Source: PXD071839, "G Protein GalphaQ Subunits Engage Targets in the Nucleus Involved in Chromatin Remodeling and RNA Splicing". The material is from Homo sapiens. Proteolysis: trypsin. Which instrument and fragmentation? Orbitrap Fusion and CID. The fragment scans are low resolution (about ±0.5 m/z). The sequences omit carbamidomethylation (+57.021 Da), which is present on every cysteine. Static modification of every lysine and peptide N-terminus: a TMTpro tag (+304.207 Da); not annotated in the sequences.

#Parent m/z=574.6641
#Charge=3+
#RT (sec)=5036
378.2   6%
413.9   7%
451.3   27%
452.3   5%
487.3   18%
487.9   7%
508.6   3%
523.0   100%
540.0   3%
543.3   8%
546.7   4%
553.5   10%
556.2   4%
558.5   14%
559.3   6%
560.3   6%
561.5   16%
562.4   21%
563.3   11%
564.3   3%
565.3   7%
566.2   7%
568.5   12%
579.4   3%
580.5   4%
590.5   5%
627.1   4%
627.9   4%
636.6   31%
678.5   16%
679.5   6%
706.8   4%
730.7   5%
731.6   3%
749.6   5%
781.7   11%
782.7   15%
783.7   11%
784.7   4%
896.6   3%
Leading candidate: THPDAFAVQK, 0.99
Mods: only the fixed ones | Formula: C66[13C]14H126N16[15N]4O21 | Error: -3.1 ppm | Share of listed intensity explained: 62% | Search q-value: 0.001 | From protein: Uncharacterized protein KIAA1671 (KIAA1671, Q9BY89) | Location: 901-910
Ion assignments:
- b5++, 413.9
- y1, 451.3
- y1 13C, 452.3
- b6++, 487.3
- b7++, 523.0
- b2, 543.3
- y2-H2O, 561.5
- y2-NH3, 562.4
- y2, 579.4
- y8++, 590.5
- b9++, 636.6
- y3, 678.5
- y3 13C, 679.5
- y4, 749.6
- y5, 896.6